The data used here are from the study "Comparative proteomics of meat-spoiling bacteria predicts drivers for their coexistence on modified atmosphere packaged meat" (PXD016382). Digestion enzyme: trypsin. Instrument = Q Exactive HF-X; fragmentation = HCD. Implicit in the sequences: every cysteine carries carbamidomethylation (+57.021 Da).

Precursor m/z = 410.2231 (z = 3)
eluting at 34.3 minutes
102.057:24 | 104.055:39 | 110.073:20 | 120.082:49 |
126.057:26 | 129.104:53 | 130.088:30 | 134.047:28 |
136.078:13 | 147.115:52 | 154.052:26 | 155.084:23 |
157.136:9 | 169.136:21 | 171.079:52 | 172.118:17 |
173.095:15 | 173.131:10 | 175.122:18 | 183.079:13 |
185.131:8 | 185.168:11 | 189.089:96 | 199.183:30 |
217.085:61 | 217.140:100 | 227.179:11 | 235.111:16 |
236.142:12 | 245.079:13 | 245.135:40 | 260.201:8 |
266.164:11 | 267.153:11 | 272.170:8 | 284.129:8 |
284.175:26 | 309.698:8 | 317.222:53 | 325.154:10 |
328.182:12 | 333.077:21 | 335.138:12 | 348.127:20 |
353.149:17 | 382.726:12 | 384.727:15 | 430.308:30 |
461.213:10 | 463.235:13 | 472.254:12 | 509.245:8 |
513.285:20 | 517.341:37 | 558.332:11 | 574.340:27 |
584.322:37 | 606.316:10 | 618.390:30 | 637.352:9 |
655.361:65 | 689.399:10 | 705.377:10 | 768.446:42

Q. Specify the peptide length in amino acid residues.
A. 11 residues.

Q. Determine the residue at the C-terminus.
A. The residue is lysine (K).

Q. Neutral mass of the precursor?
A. It is 1227.647 Da, since (m/z − 1.00728) × 3 gives that value.

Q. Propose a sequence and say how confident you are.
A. SEMIIAATQHK 0.99

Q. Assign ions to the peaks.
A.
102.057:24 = imm. E | 104.055:39 = imm. M | 110.073:20 = imm. H | 120.082:49 = none |
126.057:26 = none | 129.104:53 = y1-H2O | 130.088:30 = y1-NH3 | 134.047:28 = none |
136.078:13 = none | 147.115:52 = y1 | 154.052:26 = none | 155.084:23 = none |
157.136:9 = none | 169.136:21 = none | 171.079:52 = none | 172.118:17 = none |
173.095:15 = none | 173.131:10 = none | 175.122:18 = none | 183.079:13 = none |
185.131:8 = none | 185.168:11 = none | 189.089:96 = a2 | 199.183:30 = none |
217.085:61 = b2 | 217.140:100 = none | 227.179:11 = none | 235.111:16 = none |
236.142:12 = none | 245.079:13 = none | 245.135:40 = none | 260.201:8 = none |
266.164:11 = y2-H2O | 267.153:11 = none | 272.170:8 = none | 284.129:8 = none |
284.175:26 = y2 | 309.698:8 = none | 317.222:53 = none | 325.154:10 = none |
328.182:12 = y6^2 | 333.077:21 = none | 335.138:12 = none | 348.127:20 = b3 |
353.149:17 = none | 382.726:12 = none | 384.727:15 = y7^2 | 430.308:30 = none |
461.213:10 = b4 | 463.235:13 = none | 472.254:12 = none | 509.245:8 = none |
513.285:20 = y4 | 517.341:37 = none | 558.332:11 = none | 574.340:27 = none |
584.322:37 = y5 | 606.316:10 = none | 618.390:30 = none | 637.352:9 = y6-H2O |
655.361:65 = y6 | 689.399:10 = none | 705.377:10 = none | 768.446:42 = y7

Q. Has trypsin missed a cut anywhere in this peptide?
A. None were missed.

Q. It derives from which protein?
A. Glycine--tRNA ligase beta subunit (glyS, A0A7Z8G3R4, Carnobacterium divergens), residues 504 to 514.

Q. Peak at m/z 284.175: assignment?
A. The peak at m/z 284.175 is y2: the last 2 residues (HK), charge 1+.

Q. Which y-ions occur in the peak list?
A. y1, y2, y4, y5, y6 and y7.